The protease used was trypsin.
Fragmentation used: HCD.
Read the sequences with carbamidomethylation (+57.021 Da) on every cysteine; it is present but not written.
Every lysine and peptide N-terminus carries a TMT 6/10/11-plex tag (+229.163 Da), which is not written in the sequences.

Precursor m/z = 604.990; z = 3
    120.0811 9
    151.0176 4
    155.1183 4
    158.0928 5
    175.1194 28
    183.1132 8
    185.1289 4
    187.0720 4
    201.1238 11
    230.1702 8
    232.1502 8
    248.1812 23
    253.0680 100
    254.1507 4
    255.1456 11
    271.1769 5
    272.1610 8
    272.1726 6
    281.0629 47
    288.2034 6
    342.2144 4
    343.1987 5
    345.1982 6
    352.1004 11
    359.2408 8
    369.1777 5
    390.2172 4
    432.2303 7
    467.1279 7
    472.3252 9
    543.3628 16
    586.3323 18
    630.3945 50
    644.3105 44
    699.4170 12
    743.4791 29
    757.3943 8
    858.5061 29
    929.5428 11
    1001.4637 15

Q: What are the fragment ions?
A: y1 = 175.1194; y2 = 272.1726; y5 = 586.3323; y6 = 699.4170; b1 = 345.1982; b2 = 432.2303; b4 = 644.3105; b5 = 757.3943; b7 = 1001.4637; y1-NH3 = 158.0928; y2-NH3 = 255.1456; intact tag = 230.1702

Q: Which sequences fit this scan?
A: DSPDIEDLLSLNPR - 99%

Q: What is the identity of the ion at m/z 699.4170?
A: The peak at m/z 699.4170 belongs to y6, i.e. the last 6 residues (LSLNPR), charge 1+.